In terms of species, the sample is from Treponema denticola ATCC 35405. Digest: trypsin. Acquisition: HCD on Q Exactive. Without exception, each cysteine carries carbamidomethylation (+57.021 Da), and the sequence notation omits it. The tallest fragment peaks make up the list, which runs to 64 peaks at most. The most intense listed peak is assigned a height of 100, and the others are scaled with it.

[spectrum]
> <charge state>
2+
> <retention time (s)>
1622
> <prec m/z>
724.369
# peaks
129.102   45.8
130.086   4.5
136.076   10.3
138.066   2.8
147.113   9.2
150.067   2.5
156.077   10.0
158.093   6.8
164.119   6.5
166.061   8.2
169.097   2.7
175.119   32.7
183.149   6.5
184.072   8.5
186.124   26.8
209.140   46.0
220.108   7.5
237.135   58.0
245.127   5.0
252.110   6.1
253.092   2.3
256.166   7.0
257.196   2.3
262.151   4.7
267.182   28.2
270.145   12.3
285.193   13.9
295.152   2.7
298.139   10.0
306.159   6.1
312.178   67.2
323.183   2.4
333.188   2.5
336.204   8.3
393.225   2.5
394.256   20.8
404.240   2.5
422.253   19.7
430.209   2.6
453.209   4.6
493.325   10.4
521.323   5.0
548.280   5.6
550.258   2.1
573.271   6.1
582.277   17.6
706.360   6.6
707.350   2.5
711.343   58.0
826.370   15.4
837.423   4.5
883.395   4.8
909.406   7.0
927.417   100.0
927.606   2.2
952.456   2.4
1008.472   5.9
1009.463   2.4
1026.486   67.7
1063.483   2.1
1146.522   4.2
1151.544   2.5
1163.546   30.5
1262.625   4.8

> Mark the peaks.
ion	m/z
y8	927.417
y9	1026.486
internal VH	237.135
y6	711.343
internal VH-28	209.140
y1	175.119
y10	1163.546
b3-18	267.182
b2	186.124
a4	394.256
b4	422.253
y10(2+)	582.277
y7	826.370
b3	285.193
a5	493.325
imm(Y)	136.076
internal VHV	336.204
y8-18	909.406
y1-17	158.093
y10-18(2+)	573.271
y9-18	1008.472
y5	548.280
b5	521.323
y2-17	245.127
y11	1262.625
y2	262.151
internal HVTD	453.209
y10-17	1146.522
b2-17	169.097
y4-17	430.209
b4-18	404.240
y3	333.188
y9-17	1009.463
a3	257.196

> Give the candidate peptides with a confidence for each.
1. GKVHVTDYTNASR | almost certain

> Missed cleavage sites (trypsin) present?
1 (after K2).

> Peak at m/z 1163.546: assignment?
m/z 1163.546 is y10: the last 10 residues (HVTDYTNASR), charge 1+.